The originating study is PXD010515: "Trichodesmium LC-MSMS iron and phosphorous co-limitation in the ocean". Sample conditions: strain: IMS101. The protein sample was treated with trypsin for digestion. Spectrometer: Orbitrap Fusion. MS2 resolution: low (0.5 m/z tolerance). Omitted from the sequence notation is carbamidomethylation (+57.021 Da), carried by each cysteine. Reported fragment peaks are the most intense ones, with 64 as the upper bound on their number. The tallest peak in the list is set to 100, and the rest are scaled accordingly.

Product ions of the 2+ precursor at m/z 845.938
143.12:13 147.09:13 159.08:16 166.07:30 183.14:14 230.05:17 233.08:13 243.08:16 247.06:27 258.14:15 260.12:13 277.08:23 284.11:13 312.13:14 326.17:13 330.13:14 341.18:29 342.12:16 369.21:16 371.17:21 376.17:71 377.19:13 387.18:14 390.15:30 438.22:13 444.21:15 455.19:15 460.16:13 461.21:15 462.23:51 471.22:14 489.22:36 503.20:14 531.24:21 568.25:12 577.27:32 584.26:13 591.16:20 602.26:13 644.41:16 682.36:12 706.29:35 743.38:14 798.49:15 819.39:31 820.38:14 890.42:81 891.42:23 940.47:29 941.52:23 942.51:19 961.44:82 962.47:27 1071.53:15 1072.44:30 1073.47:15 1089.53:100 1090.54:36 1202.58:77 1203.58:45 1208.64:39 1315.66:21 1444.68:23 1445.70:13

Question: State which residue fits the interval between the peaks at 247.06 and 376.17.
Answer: Peak-to-peak difference 129.11; matches glutamate (E), residue mass 129.04.

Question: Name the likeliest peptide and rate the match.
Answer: VM[Oxidation]ELLQAAIEDTVSR [confident]

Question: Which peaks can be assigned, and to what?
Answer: 462.23 (y(4)), 577.27 (y(5) +D), 706.29 (y(6) +E), 819.39 (y(7) +I), 890.42 (y(8) +A), 961.44 (y(9) +A), 1089.53 (y(10) +Q), 1202.58 (y(11) +L), 1315.66 (y(12) +L), 1444.68 (y(13) +E), 247.06 (b(2) +VM[Oxidation]), 376.17 (b(3) +E), 489.22 (b(4) +L), 602.26 (b(5) +L), 444.21 (y(4)-H2O), 1071.53 (y(10)-H2O), 1072.44 (y(10)-NH3), 471.22 (b(4)-H2O), 584.26 (b(5)-H2O), 461.21 (a(4)), 377.19 (b(3) 13C), 820.38 (y(7) 13C), 891.42 (y(8) 13C), 962.47 (y(9) 13C), 1073.47 (y(10)-NH3 13C), 1090.54 (y(10) 13C), 1203.58 (y(11) 13C), 1445.70 (y(13) 13C)

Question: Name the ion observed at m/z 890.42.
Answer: m/z 890.42: y(8), the last 8 residues (AIEDTVSR), charge 1+.

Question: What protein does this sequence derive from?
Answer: Carbohydrate-selective porin OprB (Tery_1234, Q116J0), residues 173 to 187.

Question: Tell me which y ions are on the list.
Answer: y4, y5, y6, y7, y8, y9, y10, y11, y12 and y13.